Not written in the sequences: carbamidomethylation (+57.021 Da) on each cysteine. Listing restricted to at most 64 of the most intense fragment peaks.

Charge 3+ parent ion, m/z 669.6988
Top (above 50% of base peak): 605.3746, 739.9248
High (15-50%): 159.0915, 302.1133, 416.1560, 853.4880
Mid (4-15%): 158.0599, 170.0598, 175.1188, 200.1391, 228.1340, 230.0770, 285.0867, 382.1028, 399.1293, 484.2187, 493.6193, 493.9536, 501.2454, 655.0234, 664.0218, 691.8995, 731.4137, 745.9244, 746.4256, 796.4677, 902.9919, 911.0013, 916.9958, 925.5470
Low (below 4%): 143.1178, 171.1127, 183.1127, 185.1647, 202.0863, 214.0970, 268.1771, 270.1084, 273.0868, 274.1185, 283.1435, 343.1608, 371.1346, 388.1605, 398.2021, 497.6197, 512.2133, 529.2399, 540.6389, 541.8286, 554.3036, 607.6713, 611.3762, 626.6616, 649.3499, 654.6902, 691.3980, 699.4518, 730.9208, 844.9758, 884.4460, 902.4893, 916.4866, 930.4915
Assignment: WDNLPGDKRPEAGLLGIR
Match probability: 99%
Modifications: none
Formula: C89H143N27O26
Error: +2.4 ppm
Share of listed intensity explained: 79%
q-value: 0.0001
Source protein: 3-isopropylmalate dehydrogenase (leuB, A3DHI2)
Measured neutral mass: 2006.075 Da
What each peak is: 175.1188 y(1); 699.4518 y(7); 925.5470 y(9); 605.3746 y(11) 2+; 691.3980 y(13) 2+; 739.9248 y(14) 2+; 796.4677 y(15) 2+; 853.4880 y(16) 2+; 911.0013 y(17) 2+; 607.6713 y(17) 3+; 302.1133 b(2); 416.1560 b(3); 529.2399 b(4); 730.9208 y(14)-H2O 2+; 731.4137 y(14)-NH3 2+; 844.9758 y(16)-NH3 2+; 902.4893 y(17)-NH3 2+; 399.1293 b(3)-NH3; 512.2133 b(4)-NH3; 274.1185 a(2); 388.1605 a(3); 501.2454 a(4); 664.0218 parent-NH3 3+; 143.1178 internal GL-CO; 171.1127 internal GL; 200.1391 internal NL-CO; 228.1340 internal NL; 230.0770 internal DN; 270.1084 internal PGD; 343.1608 internal DNL; 398.2021 internal PGDK; 554.3036 internal PGDKR; 159.0915 imm. W; 691.8995 y(13) 2+ isotope; 902.9919 y(17)-NH3 2+ isotope

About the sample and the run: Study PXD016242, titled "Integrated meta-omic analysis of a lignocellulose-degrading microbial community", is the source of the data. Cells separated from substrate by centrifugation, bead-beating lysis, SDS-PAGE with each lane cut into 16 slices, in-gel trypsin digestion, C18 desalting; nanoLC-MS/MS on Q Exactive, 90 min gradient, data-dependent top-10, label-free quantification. Conditions of this sample: organism: SEM1b microbial consortium (Ruminiclostridium thermocellum, Coprothermobacter proteolyticus, Methanothermobacter thermautotrophicus and others); material: cells from culture; medium: spruce cellulose medium; time: 23 h. Peptides were generated by digestion with trypsin. Recorded with HCD fragmentation (instrument: Q Exactive).